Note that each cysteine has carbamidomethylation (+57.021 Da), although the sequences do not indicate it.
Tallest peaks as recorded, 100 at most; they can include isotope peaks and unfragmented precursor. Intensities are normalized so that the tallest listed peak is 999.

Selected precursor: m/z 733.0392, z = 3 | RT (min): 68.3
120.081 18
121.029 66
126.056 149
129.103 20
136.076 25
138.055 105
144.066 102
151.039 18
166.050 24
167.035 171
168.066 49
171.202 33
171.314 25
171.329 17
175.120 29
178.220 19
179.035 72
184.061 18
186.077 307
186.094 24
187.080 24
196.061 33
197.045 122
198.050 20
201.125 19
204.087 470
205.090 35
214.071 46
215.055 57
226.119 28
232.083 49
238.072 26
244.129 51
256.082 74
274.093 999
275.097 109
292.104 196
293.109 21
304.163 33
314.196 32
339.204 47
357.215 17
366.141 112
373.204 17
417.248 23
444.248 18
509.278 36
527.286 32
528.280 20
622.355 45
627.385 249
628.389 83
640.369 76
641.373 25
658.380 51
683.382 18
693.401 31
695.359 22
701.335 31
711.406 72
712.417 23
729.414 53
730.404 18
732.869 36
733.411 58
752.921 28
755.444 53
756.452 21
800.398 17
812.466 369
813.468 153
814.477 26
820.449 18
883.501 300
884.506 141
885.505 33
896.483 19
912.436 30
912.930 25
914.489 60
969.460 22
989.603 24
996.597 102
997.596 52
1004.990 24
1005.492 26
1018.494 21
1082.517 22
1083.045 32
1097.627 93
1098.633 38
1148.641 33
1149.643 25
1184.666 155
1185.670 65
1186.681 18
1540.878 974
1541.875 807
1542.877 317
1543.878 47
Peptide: AATLSTLAGQPLLER + O-linked sugar of composition HexNAc1Hex1NeuAc1 (+656.228 Da) (site open) (90%)
Measured neutral mass: 2196.096 Da
Assigned peaks: ox HexNAc fragment 138.06, ox HexNAc fragment 144.07, ox HexNAc-2H2O 168.07, y1 175.12, ox HexNAc-H2O 186.08, ox HexNAc-H2O M+1 187.08, internal-LS 201.13, ox HexNAc 204.09, ox HexNAc M+1 205.09, b3-H2O 226.12, b3 244.13, ox NeuAc-H2O 274.09, ox NeuAc-H2O M+1 275.10, ox NeuAc 292.10, ox NeuAc M+1 293.11, y2 304.16, y5++ 314.20, b4-H2O 339.20, b4 357.22, ox HexHexNAc 366.14, y3 417.25, b5 444.25, b6-H2O 527.29, y5 627.39, y5 M+1 628.39, b7-H2O 640.37, b7-H2O M+1 641.37, b7 658.38, b8-H2O 711.41, b8 729.41, y6 755.44, y6 M+1 756.45, y7 812.47, y7 M+1 813.47, y7 M+2 814.48, y8 883.50, y8 M+1 884.51, y8 M+2 885.51, b10-H2O 896.48, b10 914.49, y9 996.60, y9 M+1 997.60, y10 1097.63, y10 M+1 1098.63, y11 1184.67, y11 M+1 1185.67, y11 M+2 1186.68, Y0 1540.88, Y0 M+1 1541.88, Y0 M+2 1542.88, Y0 M+3 1543.88

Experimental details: Proteolysis: trypsin. Spectra were recorded on Orbitrap Fusion Lumos using HCD fragmentation.